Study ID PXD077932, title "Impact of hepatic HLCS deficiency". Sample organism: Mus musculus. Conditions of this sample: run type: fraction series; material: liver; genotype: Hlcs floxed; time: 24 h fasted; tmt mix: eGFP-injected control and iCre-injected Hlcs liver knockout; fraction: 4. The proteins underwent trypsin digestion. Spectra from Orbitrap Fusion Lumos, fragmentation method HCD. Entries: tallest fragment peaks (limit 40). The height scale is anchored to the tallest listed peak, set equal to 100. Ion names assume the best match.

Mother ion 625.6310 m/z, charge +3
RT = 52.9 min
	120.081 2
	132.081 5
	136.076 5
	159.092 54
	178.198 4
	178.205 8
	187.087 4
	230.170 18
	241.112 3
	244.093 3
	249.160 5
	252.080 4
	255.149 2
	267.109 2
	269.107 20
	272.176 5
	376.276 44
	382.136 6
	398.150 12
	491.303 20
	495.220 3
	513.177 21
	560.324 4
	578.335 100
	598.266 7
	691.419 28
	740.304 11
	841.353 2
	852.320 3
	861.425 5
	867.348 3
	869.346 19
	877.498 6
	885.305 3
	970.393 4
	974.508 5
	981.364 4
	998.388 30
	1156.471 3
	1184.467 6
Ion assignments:
* 376.276 = y1+ +K[+229.1629]
* 491.303 = y2+ +D
* 578.335 = y3+ +S
* 691.419 = y4+ +I
* 877.498 = y5+ +W
* 269.107 = b2+ +MH
* 398.150 = b3+ +E
* 513.177 = b4+ +D
* 740.304 = b6+ +IN
* 869.346 = b7+ +E
* 998.388 = b8+ +E
* 1184.467 = b9+ +W
* 560.324 = y3-H2O+
* 852.320 = b7-NH3+
* 981.364 = b8-NH3+
* 241.112 = a2+
* 841.353 = a7+
* 970.393 = a8+
* 1156.471 = a9+
* 244.093 = internal-NE
* 267.109 = internal-HE
* 382.136 = internal-HED
* 495.220 = internal-HEDI
* 159.092 = imm. W
* 230.170 = intact tag
Putative peptide: MHEDINEEWISDK[+229.1629]
Conf.: 99%
Modifications: a TMT 6/10/11-plex tag on K13
Formula: C78[13C]4H124N19[15N]O28S
Theoretical neutral mass: 1873.8719 Da
Bonds covered: 10 of 12
Source protein: NADH-ubiquinone oxidoreductase 75 kDa subunit, mitochondrial (Ndufs1, Q91VD9)
Species: Mus musculus
Neutral mass: 1873.871 Da
Residues the ladder does not order: M1-H2, I5-N6